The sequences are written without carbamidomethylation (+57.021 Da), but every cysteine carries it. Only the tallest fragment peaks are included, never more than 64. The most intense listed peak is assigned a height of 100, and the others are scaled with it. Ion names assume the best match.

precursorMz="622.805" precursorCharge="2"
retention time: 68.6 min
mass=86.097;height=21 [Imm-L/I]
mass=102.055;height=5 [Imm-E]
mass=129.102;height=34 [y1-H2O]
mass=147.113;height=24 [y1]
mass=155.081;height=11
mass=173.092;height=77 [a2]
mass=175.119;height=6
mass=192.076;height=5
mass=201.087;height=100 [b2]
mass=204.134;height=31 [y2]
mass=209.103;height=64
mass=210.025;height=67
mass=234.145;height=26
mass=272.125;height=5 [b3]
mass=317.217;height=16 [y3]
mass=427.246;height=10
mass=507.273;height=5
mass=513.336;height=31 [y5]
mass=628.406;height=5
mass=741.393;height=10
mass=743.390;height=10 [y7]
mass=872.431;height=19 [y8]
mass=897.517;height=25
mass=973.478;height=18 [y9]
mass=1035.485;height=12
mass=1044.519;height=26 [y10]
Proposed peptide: AEATEDDPVLGK
Conf.: 0.99
Elemental formula: C52H85N13O22
Matched intensity: 63%
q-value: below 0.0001
Measured neutral mass: 1243.595 Da
Stretches of unproven order: A1-E2, P8-V9

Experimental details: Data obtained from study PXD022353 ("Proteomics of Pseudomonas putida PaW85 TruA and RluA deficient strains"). Sample species: Pseudomonas putida KT2440. Experimental condition: strain: PaW85 (KT2440 isogenic); material: whole cells; genotype: wild type; medium: M9 glucose + casamino acids; time: mid-log phase. The digestion used trypsin. Analysis was carried out on LTQ Orbitrap XL.